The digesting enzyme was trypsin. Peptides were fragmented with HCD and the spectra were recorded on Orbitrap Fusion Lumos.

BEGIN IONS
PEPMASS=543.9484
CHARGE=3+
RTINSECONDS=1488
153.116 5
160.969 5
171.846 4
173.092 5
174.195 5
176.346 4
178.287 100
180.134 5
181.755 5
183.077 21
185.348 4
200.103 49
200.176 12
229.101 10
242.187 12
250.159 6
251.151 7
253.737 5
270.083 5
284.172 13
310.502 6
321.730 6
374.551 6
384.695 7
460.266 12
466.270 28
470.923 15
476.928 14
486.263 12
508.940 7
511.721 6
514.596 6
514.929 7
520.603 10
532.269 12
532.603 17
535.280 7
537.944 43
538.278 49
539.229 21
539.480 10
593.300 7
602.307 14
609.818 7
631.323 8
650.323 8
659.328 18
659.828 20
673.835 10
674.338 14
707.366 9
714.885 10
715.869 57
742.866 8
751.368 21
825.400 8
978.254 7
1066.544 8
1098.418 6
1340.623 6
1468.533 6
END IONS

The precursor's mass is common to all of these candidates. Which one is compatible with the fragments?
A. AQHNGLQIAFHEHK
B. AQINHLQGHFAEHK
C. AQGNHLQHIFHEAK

(B)

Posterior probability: 99%
Interpreted peaks: 183.077 b2-17, 200.103 b2, 284.172 y2, 384.695 y6^2+, 537.944 precursor-18^3+, 538.278 precursor-18^3+ isotope, 593.300 y10-18^2+, 602.307 y10^2+, 631.323 y5, 650.323 y11-18^2+, 659.328 y11^2+, 659.828 y11^2+ isotope, 673.835 b12^2+, 674.338 b12^2+ isotope, 715.869 y12^2+, 825.400 y7, 1066.544 y9